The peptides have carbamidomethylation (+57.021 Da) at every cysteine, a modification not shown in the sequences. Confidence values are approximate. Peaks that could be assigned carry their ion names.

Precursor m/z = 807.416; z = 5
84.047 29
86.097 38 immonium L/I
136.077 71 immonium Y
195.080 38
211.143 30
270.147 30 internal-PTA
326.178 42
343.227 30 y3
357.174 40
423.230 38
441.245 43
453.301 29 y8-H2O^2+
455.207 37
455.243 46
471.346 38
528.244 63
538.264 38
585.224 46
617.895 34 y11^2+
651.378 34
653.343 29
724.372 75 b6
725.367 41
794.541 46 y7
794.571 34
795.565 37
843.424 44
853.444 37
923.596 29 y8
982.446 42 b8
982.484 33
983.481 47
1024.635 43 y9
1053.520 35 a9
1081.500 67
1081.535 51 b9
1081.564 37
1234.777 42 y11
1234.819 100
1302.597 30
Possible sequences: {"KYYPTAEEVYGPEVETIVQEEDTQPLTEPIIKPVK": "60%"}

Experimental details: organism=Homo sapiens. Tryptic peptides from 4 µg cell lysate, injected onto 2 m monolithic silica C18 capillary column (100 µm i.d.), 8 h gradient at 500 nL/min, TripleTOF 5600. Experimental condition: material: induced pluripotent stem cells; strain: 32R1-P32. Digested with trypsin. Which instrument? TripleTOF 5600.